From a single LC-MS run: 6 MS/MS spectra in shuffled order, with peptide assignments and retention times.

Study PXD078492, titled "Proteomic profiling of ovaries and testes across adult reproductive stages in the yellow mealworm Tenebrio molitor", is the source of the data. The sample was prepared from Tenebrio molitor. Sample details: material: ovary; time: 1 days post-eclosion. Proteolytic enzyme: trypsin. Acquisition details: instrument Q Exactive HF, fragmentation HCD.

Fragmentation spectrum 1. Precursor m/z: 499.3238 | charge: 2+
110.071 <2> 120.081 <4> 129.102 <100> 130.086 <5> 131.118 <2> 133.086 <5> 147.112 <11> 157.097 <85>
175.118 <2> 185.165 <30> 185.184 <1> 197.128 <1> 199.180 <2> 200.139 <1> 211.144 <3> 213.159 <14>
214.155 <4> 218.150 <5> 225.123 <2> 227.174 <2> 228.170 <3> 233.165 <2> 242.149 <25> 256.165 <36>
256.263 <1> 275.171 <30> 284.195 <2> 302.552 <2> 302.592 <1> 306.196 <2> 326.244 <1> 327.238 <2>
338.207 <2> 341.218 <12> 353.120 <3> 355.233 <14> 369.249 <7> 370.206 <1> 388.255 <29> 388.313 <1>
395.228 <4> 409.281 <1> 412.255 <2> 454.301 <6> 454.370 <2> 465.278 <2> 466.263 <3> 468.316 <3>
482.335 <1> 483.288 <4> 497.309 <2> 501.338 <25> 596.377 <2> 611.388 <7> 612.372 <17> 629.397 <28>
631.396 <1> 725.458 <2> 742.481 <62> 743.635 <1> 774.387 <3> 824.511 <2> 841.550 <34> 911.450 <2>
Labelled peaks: 147.112: y1 +K; 218.150: y2 +A; 275.171: y3 +G; 388.255: y4 +L; 501.338: y5 +I; 629.397: y6 +Q; 742.481: y7 +L; 841.550: y8 +V; 157.097: b1 +[Carbamyl]-I; 256.165: b2 +V; 369.249: b3 +L; 497.309: b4 +Q; 130.086: y1-NH3; 200.139: y2-H2O; 612.372: y6-NH3; 725.458: y7-NH3; 129.102: a1; 228.170: a2; 185.165: internal VL-CO; 199.180: internal IL-CO; 213.159: internal VL; 214.155: internal LQ-CO; 227.174: internal IL; 242.149: internal LQ; 284.195: internal ILG; 341.218: internal VLQ; 355.233: internal LQI; 412.255: internal QILG; 454.301: internal VLQI; 468.316: internal LQIL
Possible peptides: {"[Carbamyl]-IVLQILGAK": "85%"}
Retention time: 117.0 min

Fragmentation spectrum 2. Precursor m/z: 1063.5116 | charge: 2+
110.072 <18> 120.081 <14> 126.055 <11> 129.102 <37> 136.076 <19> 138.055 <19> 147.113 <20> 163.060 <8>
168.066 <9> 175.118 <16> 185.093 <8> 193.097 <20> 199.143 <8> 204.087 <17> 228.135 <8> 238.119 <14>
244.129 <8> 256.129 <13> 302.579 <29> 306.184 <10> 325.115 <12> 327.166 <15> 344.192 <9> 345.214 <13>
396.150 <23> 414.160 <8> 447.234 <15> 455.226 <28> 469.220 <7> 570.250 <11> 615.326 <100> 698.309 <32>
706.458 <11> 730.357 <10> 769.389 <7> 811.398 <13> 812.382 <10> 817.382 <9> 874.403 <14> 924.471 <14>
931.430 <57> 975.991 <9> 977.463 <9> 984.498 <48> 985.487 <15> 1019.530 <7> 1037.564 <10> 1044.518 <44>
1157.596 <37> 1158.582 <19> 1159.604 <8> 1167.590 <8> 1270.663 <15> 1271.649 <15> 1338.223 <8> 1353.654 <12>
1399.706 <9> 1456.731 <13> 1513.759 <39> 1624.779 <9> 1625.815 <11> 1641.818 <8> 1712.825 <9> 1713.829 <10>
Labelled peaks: 147.113: y1 +K; 447.234: y3 +HY; 615.326: y5 +PA; 730.357: y6 +D; 817.382: y7 +S; 874.403: y8 +G; 931.430: y9 +G; 1044.518: y10 +L; 1157.596: y11 +I; 1270.663: y12 +I; 1399.706: y13 +E; 1456.731: y14 +G; 1513.759: y15 +G; 1641.818: y16 +Q; 984.498: y20++; 414.160: b4; 129.102: y1-H2O; 1624.779: y16-NH3; 975.991: y20-NH3++; 325.115: b3-H2O; 396.150: b4-H2O; 185.093: internal PS; 228.135: internal LGG; 238.119: internal PSA-H2O; 256.129: internal PSA; 327.166: internal PSAA; 455.226: internal PSAAQ; 469.220: internal PAHY; 110.072: H immonium; 136.076: Y immonium
Possible peptides: {"[Carbamyl]-DPSAAQGGEIILGGSDPAHYK": "85%"}
Retention time: 92.0 min

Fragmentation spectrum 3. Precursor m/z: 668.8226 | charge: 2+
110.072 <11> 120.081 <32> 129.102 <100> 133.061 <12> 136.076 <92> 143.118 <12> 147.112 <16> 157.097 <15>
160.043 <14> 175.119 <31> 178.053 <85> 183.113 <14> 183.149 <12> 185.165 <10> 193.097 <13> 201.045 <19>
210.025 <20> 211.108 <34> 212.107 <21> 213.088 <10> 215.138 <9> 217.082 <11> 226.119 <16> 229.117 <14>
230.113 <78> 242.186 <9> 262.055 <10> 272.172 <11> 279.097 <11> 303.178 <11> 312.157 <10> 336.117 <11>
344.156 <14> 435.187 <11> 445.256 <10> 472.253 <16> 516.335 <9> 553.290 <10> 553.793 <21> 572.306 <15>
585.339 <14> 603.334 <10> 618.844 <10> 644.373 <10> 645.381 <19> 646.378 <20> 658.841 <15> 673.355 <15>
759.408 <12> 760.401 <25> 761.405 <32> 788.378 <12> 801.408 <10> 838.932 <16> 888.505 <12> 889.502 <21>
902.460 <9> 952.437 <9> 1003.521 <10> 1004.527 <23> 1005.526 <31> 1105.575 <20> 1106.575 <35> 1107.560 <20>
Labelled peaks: 133.061: y1 +N; 230.113: y2 +P; 344.156: y3 +N; 472.253: y4 +K; 585.339: y5 +L; 801.408: y7 +SE; 902.460: y8 +T; 157.097: b2 +VG; 435.187: b4 +YD; 213.088: y2-NH3; 129.102: a2; 336.117: internal GYD; 136.076: Y immonium
Possible peptides: {"VGYDTSELKNPN": "99%"}
Retention time: 47.8 min

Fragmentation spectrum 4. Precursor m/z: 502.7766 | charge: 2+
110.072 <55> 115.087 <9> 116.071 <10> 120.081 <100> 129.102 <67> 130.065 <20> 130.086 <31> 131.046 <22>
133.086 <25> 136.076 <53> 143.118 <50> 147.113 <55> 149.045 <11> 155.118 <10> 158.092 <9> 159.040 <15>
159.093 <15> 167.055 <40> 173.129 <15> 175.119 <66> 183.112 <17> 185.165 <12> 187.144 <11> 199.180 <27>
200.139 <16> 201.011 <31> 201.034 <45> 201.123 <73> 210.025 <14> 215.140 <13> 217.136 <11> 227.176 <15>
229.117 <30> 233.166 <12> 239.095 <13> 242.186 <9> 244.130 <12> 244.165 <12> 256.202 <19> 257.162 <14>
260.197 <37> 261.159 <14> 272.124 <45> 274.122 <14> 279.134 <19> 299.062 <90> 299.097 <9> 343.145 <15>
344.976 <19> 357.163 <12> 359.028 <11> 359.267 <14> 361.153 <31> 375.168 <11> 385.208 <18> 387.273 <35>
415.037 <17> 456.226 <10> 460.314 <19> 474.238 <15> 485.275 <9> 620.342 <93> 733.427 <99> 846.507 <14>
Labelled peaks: 147.113: y1 +K; 260.197: y2 +L; 359.267: y3 +V; 460.314: y4 +T; 620.342: y5 +C[Carbamidomethyl]; 733.427: y6 +L; 846.507: y7 +I; 159.040: b1 +[Carbamyl]-D; 272.124: b2 +I; 385.208: b3 +L; 129.102: y1-H2O; 130.086: y1-NH3; 242.186: y2-H2O; 131.046: a1; 244.130: a2; 343.145: internal C[Carbamidomethyl]TV-H2O; 361.153: internal C[Carbamidomethyl]TV; 375.168: internal LC[Carbamidomethyl]T; 474.238: internal LC[Carbamidomethyl]TV
Possible peptides: {"[Carbamyl]-DILC[Carbamidomethyl]TVLK": "90%"}
Retention time: 112.4 min

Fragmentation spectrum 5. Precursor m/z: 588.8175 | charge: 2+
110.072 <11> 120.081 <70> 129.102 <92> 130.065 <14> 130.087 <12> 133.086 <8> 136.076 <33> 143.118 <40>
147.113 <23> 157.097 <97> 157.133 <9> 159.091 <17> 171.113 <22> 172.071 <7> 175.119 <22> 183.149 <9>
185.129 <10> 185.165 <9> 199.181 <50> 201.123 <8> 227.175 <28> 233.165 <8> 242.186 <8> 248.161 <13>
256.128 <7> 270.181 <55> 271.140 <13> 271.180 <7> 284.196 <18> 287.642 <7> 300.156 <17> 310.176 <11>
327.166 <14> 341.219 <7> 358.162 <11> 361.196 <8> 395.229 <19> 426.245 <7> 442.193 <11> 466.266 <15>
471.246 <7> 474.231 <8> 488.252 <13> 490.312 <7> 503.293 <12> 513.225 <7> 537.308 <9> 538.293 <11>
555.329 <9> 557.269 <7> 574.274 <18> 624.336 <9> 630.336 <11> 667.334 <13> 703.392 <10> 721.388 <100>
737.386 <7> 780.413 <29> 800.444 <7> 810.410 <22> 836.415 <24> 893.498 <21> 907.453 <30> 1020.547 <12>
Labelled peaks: 147.113: y1 +K; 248.161: y2 +T; 395.229: y3 +F; 466.266: y4 +A; 537.308: y5 +A; 624.336: y6 +S; 721.388: y7 +P; 361.196: y7++; 836.415: y8 +D; 907.453: y9 +A; 157.097: b1 +[Carbamyl]-L; 270.181: b2 +L; 341.219: b3 +A; 130.087: y1-NH3; 129.102: a1; 242.186: a2; 157.133: internal LA-CO; 185.129: internal LA; 256.128: internal PSA; 300.156: internal LAD; 327.166: internal PSAA; 474.231: internal PSAAF; 120.081: F immonium
Possible peptides: {"[Carbamyl]-LLADPSAAFTK": "90%"}
Retention time: 110.5 min

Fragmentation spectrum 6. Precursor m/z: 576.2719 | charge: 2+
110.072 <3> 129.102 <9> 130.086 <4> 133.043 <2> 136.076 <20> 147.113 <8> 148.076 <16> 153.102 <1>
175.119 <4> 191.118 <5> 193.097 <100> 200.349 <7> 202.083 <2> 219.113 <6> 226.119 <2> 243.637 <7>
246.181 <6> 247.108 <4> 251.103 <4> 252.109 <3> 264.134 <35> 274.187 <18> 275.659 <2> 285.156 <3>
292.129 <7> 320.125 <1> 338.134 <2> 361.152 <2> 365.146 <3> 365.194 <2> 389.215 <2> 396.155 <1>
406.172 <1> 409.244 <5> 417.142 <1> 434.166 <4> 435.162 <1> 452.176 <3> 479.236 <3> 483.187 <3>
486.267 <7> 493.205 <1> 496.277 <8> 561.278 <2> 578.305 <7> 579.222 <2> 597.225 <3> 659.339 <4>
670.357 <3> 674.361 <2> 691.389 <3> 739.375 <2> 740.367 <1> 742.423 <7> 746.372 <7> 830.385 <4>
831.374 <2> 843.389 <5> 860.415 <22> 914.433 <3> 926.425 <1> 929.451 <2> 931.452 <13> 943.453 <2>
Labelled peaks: 147.113: y1 +K; 246.181: y2 +V; 409.244: y3 +Y; 496.277: y4 +S; 659.339: y5 +Y; 746.372: y6 +S; 860.415: y7 +N; 931.452: y8 +A; 292.129: b2 +[Carbamidomethyl]-YA; 406.172: b3 +N; 493.205: b4 +S; 129.102: y1-H2O; 130.086: y1-NH3; 843.389: y7-NH3; 914.433: y8-NH3; 193.097: a1; 264.134: a2; 202.083: internal NS; 251.103: internal SY; 320.125: internal SYS-H2O; 338.134: internal SYS; 365.146: internal NSY; 452.176: internal NSYS; 136.076: Y immonium
Possible peptides: {"[Carbamidomethyl]-YANSYSYVK": "85%"}
Retention time: 38.3 min